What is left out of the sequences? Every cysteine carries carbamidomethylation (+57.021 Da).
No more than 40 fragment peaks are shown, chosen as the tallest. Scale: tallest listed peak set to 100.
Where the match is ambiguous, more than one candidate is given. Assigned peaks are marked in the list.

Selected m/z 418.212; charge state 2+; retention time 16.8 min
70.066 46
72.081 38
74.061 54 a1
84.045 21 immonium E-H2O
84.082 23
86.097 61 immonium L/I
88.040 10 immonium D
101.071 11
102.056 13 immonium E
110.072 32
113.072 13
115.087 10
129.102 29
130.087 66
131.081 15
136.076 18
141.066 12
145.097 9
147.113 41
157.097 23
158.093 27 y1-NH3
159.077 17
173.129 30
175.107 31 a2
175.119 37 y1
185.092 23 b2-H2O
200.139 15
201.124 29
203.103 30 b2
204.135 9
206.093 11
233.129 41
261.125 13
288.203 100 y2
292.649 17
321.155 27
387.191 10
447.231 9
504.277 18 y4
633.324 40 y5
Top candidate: TTETDLR
ID confidence: almost certain
Chemical formula: C33H58N10O15
Monoisotopic mass: 834.4083 Da
Bonds covered: 4 of 6
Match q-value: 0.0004
Organism: Caenorhabditis elegans
Precursor neutral mass: 834.409 Da

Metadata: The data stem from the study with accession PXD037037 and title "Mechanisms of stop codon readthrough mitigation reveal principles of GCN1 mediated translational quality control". Species listed for the study: Caenorhabditis elegans and Homo sapiens. Digested with trypsin. Measured on Q Exactive HF (HCD).